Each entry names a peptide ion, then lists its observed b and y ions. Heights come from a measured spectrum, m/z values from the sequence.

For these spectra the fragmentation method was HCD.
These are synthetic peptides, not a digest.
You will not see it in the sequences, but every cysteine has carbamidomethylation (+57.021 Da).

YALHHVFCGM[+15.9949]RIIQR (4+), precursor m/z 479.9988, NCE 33
175.119;294 "y1"
235.108;333 "b2"
303.178;59 "y2"
311.658;39 "b5^2"
343.227;20 "y5^2"
361.193;39 "b6^2"
416.262;59 "y3"
445.255;98 "y7^2"
478.248;372 "y11^3"
485.251;98 "b4"
523.935;666 "y12^3"
525.271;274 "y8^2"
529.346;59 "y4"
561.629;176 "y13^3"
585.308;548 "y14^3"
598.805;627 "y9^2"
622.310;196 "b5"
648.339;685 "y10^2"
716.869;999 "y11^2"
721.378;39 "b6"
785.398;78 "y12^2"

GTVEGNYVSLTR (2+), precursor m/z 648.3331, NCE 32
159.076;100 "b2"
175.119;90 "y1"
258.145;60 "b3"
276.167;90 "y2"
387.187;40 "b4"
389.251;70 "y3"
476.283;440 "y4"
575.351;400 "y5"
738.414;310 "y6"
852.457;210 "y7"
909.479;999 "y8"
1020.500;100 "b10"
1038.521;729 "y9"
1137.590;110 "y10"

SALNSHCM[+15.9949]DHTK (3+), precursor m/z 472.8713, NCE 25
147.113;30 "y1"
159.076;210 "b2"
248.160;10 "y2"
272.160;20 "b3"
385.219;10 "y3"
473.235;250 "b5"
500.246;30 "y4"
516.205;100 "y8^2"
516.697;30 "b9^2"
573.227;320 "y9^2"
629.769;999 "y10^2"
635.751;10 "b11^2"
665.287;160 "y11^2"
807.312;30 "y6"

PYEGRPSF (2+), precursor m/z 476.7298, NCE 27
166.086;30 "y1"
261.123;260 "b2"
350.171;40 "y3"
390.166;80 "b3"
394.190;30 "b7^2"
428.203;30 "y7^2"
563.294;300 "y5"
603.289;30 "b5"
692.336;999 "y6"
855.400;909 "y7"